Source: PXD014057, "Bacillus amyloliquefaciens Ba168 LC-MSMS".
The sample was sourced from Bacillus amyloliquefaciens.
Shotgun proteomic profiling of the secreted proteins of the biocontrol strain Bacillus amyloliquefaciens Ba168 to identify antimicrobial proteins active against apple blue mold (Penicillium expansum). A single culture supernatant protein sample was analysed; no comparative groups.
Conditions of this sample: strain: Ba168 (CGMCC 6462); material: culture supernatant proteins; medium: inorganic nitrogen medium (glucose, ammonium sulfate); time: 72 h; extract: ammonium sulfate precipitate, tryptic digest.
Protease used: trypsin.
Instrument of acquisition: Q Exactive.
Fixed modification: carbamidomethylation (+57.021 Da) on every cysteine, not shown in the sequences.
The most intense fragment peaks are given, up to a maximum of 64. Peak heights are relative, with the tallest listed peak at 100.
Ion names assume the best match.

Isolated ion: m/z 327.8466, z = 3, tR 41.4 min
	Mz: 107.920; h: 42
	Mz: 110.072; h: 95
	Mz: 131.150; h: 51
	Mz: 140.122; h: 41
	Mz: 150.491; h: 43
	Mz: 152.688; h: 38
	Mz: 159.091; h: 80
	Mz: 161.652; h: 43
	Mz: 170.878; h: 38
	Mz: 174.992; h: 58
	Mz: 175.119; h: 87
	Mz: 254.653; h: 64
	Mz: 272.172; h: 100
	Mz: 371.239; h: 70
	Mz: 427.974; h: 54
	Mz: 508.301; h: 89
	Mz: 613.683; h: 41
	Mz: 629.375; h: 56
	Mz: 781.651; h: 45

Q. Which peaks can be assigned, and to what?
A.
- 175.119: y1 +R
- 272.172: y2 +P
- 371.239: y3 +V
- 508.301: y4 +H
- 254.653: y4^2
- 110.072: imm. H
- 159.091: imm. W

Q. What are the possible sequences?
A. {"TWSVHVPR": "99%"}

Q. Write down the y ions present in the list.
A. y1, y2, y3 and y4.

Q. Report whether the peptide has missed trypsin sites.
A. Count: 0.

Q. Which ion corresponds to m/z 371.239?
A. The peak at m/z 371.239 is y3: the last 3 residues (VPR), charge 1+.

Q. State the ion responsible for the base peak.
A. That's y2 at m/z 272.172, in other words the last 2 residues (PR), charge 1+.